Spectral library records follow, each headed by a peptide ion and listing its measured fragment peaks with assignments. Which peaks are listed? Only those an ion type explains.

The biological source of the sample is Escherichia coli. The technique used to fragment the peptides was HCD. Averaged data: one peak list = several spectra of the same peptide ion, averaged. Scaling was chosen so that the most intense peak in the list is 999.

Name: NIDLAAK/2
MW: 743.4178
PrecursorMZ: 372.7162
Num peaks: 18
129.102 232 y1-H2O+
130.087 141 y1-NH3+
147.113 267 y1+
185.129 16 internal LA
200.140 999 a2+
201.124 106 y2-NH3+
211.108 22 b2-NH3+
218.150 332 y2+
228.135 92 b2+
271.177 18 y3-H2O+
289.187 287 y3+
300.156 227 internal DLA
343.161 19 b3+
402.273 287 y4+
499.281 52 a5+
500.273 33 y5-NH3+
517.297 939 y5+
527.277 34 b5+
Probability correct: 99%

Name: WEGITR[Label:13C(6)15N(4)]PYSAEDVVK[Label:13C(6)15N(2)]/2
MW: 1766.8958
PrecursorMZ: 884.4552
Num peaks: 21
102.055 82 immonium E
136.075 138 immonium Y
137.116 827 y1-H2O+
155.127 920 y1+
159.091 700 immonium W
236.184 86 y2-H2O+
254.195 449 y2+
288.133 170 a2+
316.128 245 b2+
353.263 96 y3+
373.150 209 b3+
438.269 74 internal GITR[Label:13C(6)15N(4)]
468.289 65 y4+
663.260 148 internal PYSAED
736.363 68 b6-NH3+
753.390 158 b6+
1272.618 74 a11+
1300.615 86 b11+
1398.615 63 b12-NH3+
1415.643 999 b12+
1514.709 82 b13+
Probability correct: 99%